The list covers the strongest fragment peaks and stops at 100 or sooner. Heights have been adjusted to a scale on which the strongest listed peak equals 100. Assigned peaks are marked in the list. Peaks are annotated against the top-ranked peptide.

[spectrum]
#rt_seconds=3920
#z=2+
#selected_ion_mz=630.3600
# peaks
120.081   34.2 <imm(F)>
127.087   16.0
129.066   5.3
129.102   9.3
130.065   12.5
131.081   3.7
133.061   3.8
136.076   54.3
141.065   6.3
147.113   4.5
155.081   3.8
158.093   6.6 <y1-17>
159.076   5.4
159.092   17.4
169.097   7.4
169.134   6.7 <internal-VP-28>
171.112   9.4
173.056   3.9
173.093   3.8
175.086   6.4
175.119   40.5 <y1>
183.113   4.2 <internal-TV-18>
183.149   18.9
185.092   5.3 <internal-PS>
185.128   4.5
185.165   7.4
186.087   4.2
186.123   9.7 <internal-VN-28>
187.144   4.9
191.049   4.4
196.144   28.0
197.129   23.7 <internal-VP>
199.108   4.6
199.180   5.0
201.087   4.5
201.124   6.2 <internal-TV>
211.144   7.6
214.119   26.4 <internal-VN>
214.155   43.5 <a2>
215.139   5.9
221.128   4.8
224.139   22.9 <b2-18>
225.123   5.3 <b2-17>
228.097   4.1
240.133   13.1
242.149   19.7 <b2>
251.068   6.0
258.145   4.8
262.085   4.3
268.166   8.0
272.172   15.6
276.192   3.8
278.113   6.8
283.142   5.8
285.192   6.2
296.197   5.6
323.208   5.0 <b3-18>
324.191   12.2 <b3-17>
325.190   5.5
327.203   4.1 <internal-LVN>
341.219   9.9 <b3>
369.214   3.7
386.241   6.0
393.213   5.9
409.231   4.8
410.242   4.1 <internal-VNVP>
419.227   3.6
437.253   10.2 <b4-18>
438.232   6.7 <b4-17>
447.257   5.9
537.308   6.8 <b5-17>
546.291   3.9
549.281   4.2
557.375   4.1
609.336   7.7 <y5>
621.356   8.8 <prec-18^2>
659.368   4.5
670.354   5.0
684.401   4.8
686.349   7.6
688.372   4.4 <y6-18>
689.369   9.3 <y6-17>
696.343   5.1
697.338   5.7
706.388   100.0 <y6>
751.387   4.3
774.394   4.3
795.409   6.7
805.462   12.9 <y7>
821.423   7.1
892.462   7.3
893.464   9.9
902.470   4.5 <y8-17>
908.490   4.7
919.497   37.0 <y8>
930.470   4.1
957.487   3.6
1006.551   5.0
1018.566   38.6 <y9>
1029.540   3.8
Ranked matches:
1. QLVNVPSFTVR (high, 99%)
PTMs: none
Molecular formula: C57H94N16O16
Calculated mass: 1258.7034 Da
Share of listed intensity explained: 52%
Protein: 40S ribosomal protein S9 (PTSG_03714, F2U6D5)
Species: Salpingoeca rosetta
Residues whose order the peaks leave open: Q1-L2, S7-V10

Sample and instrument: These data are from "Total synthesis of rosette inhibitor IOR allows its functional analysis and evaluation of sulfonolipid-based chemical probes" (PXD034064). The protease used was trypsin.